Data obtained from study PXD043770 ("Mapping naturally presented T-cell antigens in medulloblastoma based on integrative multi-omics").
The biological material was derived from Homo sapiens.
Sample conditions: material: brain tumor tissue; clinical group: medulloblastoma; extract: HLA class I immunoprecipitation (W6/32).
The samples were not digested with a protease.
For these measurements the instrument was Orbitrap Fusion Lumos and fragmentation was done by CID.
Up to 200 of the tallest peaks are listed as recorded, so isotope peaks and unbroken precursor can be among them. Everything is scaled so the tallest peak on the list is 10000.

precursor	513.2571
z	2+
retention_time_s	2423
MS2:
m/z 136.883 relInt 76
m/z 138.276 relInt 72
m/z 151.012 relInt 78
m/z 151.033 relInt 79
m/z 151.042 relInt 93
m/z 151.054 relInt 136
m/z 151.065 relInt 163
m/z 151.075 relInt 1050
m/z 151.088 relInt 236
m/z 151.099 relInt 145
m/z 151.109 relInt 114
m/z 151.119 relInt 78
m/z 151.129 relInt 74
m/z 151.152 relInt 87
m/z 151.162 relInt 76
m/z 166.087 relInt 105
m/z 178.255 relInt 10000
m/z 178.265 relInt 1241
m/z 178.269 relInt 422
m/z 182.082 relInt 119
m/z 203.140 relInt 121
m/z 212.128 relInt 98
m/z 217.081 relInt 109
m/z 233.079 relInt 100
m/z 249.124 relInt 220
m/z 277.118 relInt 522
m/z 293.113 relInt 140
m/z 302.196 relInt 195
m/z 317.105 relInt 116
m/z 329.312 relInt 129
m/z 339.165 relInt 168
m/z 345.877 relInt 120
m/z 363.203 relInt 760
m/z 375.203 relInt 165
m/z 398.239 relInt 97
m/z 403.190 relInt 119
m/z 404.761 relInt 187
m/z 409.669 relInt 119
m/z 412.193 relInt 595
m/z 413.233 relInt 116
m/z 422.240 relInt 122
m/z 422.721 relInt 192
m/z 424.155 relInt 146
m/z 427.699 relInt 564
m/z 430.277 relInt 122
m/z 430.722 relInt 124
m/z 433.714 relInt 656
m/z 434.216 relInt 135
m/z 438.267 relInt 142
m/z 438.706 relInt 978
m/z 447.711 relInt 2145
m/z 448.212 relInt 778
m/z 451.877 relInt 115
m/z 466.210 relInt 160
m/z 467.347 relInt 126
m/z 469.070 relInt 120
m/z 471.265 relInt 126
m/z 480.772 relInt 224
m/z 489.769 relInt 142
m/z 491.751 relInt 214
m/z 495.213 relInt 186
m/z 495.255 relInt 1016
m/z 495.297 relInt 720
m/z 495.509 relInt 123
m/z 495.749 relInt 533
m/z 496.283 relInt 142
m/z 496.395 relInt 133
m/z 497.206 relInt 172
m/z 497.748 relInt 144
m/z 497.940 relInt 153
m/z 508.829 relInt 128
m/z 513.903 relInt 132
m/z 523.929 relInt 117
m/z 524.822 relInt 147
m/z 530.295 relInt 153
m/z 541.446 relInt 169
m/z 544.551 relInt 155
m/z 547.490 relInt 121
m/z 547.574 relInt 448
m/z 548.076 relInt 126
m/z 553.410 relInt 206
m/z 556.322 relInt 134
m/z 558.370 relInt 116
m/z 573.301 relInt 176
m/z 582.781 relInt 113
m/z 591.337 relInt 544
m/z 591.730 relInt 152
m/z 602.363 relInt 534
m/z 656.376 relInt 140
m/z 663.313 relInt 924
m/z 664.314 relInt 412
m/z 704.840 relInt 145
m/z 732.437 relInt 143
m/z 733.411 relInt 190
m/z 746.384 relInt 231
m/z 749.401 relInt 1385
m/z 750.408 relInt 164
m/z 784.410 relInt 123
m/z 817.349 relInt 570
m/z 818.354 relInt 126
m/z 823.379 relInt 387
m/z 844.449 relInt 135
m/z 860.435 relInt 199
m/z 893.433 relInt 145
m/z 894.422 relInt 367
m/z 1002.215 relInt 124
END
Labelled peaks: y2 at 203.140, y4 at 430.277, y6 at 602.363, y7 at 749.401, y7++ at 375.203, b2 at 277.118, b3 at 424.155, b7 at 823.379, b7++ at 412.193, b8 at 894.422, b8++ at 447.711, y8-H2O at 860.435, y8-H2O++ at 430.722, b7-H2O++ at 403.190, b8-H2O++ at 438.706, a2 at 249.124, b8++ isotope at 448.212, y7 isotope at 750.408
Peptide: FEM(ox)ATRAAL
Certainty: 99%
Monoisotopic mass: 1024.5012 Da; Precursor mass error: -1.5 ppm; Explained intensity: 23%; Bonds covered: 5 of 8; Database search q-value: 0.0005; Protein match: Transforming protein RhoA (RHOA, P61586); Location: 171-179; Protein's organism: Homo sapiens; Observed mass: 1024.500 Da